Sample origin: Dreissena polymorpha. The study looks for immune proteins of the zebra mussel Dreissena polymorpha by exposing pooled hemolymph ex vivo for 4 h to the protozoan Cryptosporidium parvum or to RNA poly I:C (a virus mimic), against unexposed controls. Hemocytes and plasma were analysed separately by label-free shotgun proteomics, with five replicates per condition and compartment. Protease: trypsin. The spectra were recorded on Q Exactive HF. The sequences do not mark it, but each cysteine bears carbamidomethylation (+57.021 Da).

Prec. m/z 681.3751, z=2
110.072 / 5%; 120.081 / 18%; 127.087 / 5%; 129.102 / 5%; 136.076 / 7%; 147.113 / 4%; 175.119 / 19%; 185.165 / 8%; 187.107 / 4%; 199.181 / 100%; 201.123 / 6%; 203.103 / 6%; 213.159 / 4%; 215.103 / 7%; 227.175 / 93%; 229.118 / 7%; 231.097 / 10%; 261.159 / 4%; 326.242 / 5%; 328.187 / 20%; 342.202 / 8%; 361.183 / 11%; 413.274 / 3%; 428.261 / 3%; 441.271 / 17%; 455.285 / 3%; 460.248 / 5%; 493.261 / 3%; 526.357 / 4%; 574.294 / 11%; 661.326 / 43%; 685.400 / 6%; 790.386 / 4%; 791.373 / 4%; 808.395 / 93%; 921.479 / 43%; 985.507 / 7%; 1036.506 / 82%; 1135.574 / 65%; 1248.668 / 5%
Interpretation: LLVDIFSNVGER
Chance of being right: 99%
Modifications: none; Formula: C61H100N16O19; Mass error: +0.4 ppm; Matched intensity: 90%; Cleavages seen: 10 of 11; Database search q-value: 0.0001; Protein match: Uncharacterized protein (DPMN_149689, A0A9D4FD58); Protein positions: 139-150; Species: Dreissena polymorpha
Fragment matches:
m/z 199.181: a2
m/z 227.175: b2
m/z 808.395: y7
m/z 1036.506: y9
m/z 1135.574: y10
m/z 921.479: y8
m/z 661.326: y6
m/z 328.187: int. LVD
m/z 175.119: y1
m/z 120.081: F immonium
m/z 441.271: b4
m/z 574.294: y5
m/z 361.183: y3
m/z 185.165: int. LV-CO
m/z 215.103: int. VD
m/z 229.118: int. DI
m/z 201.123: int. DI-CO
m/z 326.242: b3
m/z 1248.668: y11
m/z 460.248: y4
m/z 187.107: int. VD-CO
m/z 791.373: y7-NH3
m/z 213.159: int. LV
m/z 790.386: y7-H2O
m/z 261.159: int. IF
m/z 413.274: a4